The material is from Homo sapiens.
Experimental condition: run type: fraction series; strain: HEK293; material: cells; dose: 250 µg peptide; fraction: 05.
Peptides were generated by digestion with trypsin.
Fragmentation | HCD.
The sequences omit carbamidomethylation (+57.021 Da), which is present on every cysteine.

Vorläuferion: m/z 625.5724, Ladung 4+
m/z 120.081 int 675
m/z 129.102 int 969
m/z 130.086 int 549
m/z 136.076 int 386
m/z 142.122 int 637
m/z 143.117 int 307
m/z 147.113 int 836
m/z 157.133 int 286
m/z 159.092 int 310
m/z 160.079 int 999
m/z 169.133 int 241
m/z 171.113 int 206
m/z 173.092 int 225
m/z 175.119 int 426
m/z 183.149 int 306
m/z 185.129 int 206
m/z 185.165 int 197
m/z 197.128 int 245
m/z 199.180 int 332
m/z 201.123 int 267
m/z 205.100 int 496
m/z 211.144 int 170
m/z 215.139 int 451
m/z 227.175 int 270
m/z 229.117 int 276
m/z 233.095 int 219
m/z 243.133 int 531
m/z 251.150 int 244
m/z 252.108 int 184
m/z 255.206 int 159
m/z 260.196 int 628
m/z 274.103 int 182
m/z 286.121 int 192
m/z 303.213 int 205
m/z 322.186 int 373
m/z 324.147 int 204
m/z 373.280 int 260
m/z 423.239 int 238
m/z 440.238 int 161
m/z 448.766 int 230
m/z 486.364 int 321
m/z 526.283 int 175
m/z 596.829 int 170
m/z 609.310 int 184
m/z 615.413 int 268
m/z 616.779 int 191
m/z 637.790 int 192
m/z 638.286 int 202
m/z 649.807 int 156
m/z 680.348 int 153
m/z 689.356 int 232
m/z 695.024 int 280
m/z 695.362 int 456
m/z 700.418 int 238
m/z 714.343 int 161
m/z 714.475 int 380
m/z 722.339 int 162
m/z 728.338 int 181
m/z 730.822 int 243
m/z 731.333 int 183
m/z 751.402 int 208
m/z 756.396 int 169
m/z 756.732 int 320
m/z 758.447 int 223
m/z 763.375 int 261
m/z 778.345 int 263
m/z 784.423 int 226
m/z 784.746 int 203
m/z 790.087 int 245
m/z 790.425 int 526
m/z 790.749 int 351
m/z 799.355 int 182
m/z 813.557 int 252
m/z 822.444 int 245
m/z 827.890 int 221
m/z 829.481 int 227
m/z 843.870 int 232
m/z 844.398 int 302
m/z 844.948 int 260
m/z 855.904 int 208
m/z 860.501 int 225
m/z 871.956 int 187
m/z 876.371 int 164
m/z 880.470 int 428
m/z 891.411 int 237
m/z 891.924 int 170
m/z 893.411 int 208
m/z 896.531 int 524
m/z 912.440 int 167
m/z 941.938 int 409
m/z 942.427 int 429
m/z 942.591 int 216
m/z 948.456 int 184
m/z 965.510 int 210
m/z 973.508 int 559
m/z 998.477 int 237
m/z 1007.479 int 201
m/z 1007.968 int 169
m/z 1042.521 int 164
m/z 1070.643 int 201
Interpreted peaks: 147.11 y1, 260.20 y2, 373.28 y3, 486.36 y4, 615.41 y5, 714.48 y6, 813.56 y7, 942.59 y8, 1070.64 y9, 844.95 y14^2, 880.47 y15^2, 973.51 y16^2, 695.02 y17^3, 756.40 y19^3, 790.09 y20^3, 233.10 b2, 912.44 b8, 843.87 b14^2, 893.41 b15^2, 1007.48 b17^2, 129.10 y1-18, 130.09 y1-17, 871.96 y15-17^2, 286.12 b3-18, 722.34 b6-18, 637.79 b11-18^2, 638.29 b11-17^2, 205.10 a2, 322.19 internal ALH, 159.09 immonium W, 695.36 y17^3 iso1, 756.73 y19^3 iso1, 790.43 y20^3 iso1
ID: MTALHWATEHNHQEVVELLIK, 99%
Modifications: none | Calculated monoisotopic mass: 2498.2740 Da | Error: -5.4 ppm | Backbone bonds with an ion: 16 of 20 | Protein match: GA-binding protein subunit beta-1 (GABPB1, Q06547) | Protein's organism: Homo sapiens | Measured neutral mass: 2498.260 Da